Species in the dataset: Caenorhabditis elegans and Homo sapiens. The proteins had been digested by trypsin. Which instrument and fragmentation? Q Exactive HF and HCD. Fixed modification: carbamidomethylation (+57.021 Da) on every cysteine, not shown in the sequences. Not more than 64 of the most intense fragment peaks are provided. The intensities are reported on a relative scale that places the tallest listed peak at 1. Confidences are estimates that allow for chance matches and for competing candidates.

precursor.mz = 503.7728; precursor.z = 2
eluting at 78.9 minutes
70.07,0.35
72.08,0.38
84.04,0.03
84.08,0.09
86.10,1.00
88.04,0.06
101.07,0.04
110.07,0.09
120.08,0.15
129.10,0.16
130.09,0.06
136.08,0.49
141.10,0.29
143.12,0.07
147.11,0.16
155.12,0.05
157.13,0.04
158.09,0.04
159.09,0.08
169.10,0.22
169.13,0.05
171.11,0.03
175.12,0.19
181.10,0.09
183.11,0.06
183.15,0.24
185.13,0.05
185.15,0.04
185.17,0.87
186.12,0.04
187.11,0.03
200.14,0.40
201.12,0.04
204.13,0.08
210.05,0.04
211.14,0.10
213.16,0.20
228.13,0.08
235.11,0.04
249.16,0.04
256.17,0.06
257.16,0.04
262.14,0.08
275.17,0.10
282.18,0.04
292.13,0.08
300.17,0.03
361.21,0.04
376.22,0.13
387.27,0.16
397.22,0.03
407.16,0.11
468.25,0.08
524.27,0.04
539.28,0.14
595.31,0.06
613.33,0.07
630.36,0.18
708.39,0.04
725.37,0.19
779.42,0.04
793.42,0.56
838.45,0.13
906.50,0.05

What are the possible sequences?
APLWYTAGK
Match confidence: 0.99

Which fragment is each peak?
70.07,imm. P
84.08,imm. K-NH3
86.10,imm. L/I
129.10,y1-H2O
130.09,y1-NH3
136.08,imm. Y
141.10,a2
147.11,y1
159.09,imm. W
169.10,b2
186.12,y2-H2O
187.11,y2-NH3
204.13,y2
257.16,y3-H2O
275.17,y3
282.18,b3
376.22,y4
468.25,b4
539.28,y5
725.37,y6
838.45,y7